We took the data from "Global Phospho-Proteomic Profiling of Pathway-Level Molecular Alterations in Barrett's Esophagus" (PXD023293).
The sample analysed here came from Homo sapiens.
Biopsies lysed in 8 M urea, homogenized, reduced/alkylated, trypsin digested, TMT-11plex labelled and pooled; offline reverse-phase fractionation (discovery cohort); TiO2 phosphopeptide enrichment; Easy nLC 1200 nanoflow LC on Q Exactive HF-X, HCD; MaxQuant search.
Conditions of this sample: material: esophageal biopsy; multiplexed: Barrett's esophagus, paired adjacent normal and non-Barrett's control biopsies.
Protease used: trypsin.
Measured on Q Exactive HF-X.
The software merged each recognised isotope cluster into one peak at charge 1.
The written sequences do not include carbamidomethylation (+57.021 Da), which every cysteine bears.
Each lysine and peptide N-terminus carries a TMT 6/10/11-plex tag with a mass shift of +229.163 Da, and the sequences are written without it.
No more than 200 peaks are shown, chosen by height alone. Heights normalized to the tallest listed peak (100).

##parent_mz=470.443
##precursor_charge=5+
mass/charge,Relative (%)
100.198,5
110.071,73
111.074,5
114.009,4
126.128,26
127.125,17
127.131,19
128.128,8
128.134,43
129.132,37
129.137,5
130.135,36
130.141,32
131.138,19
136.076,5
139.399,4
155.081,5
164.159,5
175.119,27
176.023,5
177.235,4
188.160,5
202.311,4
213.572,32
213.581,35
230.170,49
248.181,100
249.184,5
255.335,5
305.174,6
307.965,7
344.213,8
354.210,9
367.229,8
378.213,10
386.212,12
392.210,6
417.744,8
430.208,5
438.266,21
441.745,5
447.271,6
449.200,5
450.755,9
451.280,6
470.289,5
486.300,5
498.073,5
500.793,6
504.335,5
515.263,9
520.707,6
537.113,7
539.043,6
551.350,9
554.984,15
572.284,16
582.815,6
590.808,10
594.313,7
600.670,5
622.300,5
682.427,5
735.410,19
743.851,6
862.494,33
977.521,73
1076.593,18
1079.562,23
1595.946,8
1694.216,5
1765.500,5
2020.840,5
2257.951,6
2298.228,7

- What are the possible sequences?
    MREHVM[Oxidation]NEVDTNKDR, probability 99%

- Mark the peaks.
  110.071  immonium H
111.074  immonium H isotope
126.128  reporter
127.125  reporter
127.131  reporter
128.128  reporter
128.134  reporter
129.132  reporter
129.137  reporter
130.135  reporter
130.141  reporter
131.138  reporter
175.119  y1+
230.170  whole tag
392.210  b4++
441.745  b5++
515.263  b6++
572.284  b7++
594.313  y8-H2O++
743.851  b10++
862.494  y5+
977.521  y6+
1076.593  y7+
1079.562  b7-CH4SO+

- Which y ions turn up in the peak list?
  y1, y5, y6 and y7.

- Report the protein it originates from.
  Nucleobindin-2 (NUCB2, P80303), residues 297 to 311.

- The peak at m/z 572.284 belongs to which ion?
  The annotation at m/z 572.284 is b7++, which stands for the first 7 residues (MREHVMN), charge 2+.

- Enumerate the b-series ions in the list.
  b4, b5, b6, b7 and b10.